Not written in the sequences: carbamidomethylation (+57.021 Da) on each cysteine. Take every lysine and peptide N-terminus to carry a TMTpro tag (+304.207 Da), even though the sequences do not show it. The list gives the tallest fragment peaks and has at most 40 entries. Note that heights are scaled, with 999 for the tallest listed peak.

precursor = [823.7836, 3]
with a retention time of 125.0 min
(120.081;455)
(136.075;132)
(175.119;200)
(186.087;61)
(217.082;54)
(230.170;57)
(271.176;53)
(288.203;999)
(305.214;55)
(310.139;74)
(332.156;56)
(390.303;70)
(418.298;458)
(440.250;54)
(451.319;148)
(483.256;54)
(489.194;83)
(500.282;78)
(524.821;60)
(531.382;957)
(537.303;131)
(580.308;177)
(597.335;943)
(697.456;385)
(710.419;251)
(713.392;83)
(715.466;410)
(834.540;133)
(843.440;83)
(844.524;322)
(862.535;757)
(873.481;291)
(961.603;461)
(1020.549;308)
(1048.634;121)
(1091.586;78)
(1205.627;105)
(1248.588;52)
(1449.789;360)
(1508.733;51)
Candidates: {"LLPSFVSSENAFYLPPDLR": 0.99}
Monoisotopic mass: 2468.3276 Da; Error: +0.6 ppm; Bonds covered: 15 of 18; Protein's organism: Mus musculus; Order not fixed by the main ion series: P3-S4, S8-E9, P16-D17
Peak assignments:
y1	175.119
y2	288.203
y4	500.282
y5	597.335
y6	710.419
y7	873.481
y8	1020.549
y9	1091.586
y10	1205.627
y13	1508.733
b1	418.298
b2	531.382
b4	715.466
b5	862.535
b6	961.603
b7	1048.634
b11	1449.789
y2-NH3	271.176
y4-NH3	483.256
y5-NH3	580.308
b4-H2O	697.456
b5-H2O	844.524
a1	390.303
a5	834.540
int NA	186.087
int SE	217.082
int PPD	310.139
imm F	120.081
imm Y	136.075
tag ion	305.214

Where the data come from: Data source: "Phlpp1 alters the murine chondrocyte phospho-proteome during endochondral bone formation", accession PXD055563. Organism: Mus musculus. Sample details: material: chondrocytes; extract: total protein (unenriched); fraction: 06. Peptides were generated by digestion with trypsin. Data were collected on Orbitrap Fusion Lumos.